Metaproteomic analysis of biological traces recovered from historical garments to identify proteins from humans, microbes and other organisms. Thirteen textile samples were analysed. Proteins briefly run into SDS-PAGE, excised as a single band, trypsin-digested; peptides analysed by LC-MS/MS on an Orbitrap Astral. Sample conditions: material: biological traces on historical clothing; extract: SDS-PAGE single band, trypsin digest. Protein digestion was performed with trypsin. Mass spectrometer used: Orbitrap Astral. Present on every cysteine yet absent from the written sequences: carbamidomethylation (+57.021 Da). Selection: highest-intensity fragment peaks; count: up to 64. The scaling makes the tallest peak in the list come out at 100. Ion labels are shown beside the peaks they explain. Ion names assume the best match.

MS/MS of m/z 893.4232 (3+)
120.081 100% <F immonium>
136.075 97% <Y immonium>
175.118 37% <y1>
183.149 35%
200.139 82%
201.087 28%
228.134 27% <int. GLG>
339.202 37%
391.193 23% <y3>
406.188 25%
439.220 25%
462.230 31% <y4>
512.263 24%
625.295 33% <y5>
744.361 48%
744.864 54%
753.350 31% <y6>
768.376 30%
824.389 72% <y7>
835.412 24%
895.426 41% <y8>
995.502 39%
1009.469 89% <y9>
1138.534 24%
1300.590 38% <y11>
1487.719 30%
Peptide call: LSM[+15.9949]GIQGLGASEFAYQNAAQYATDR
How sure: fairly high
Molecular formula: C115H176N32O40S
Explained intensity: 55%
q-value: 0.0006
Residues whose order the peaks leave open: L1-A14, Y15-Q16, T23-D24